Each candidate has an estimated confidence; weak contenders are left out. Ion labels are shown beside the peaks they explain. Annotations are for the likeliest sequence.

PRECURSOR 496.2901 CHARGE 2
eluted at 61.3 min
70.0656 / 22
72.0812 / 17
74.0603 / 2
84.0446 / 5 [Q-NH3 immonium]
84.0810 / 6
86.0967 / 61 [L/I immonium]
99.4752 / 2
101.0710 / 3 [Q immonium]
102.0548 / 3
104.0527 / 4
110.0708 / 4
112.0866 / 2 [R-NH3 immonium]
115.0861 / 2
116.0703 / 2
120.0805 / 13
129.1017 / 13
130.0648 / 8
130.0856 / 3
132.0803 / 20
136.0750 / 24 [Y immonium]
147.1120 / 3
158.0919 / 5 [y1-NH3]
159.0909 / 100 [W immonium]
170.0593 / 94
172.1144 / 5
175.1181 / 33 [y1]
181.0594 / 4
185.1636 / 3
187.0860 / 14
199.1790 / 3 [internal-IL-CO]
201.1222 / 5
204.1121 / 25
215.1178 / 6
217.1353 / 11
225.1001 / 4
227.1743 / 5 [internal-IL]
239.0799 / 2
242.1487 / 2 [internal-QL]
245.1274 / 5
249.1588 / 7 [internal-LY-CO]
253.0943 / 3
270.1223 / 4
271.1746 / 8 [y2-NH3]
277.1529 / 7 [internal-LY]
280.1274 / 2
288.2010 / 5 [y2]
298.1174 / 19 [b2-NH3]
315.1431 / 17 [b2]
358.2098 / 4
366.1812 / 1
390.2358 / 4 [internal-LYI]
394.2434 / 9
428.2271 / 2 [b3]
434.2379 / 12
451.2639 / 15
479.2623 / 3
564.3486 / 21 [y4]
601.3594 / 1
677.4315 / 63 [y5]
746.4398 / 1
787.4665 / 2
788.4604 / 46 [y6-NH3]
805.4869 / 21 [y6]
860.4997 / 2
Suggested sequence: WQLYILR
Posterior probability: 0.75
Observed mass: 990.566 Da

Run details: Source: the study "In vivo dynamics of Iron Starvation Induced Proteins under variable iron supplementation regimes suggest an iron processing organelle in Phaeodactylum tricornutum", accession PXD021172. Species: Phaeodactylum tricornutum. Enzymatic digestion was performed using trypsin. Spectrometer: Q Exactive Plus.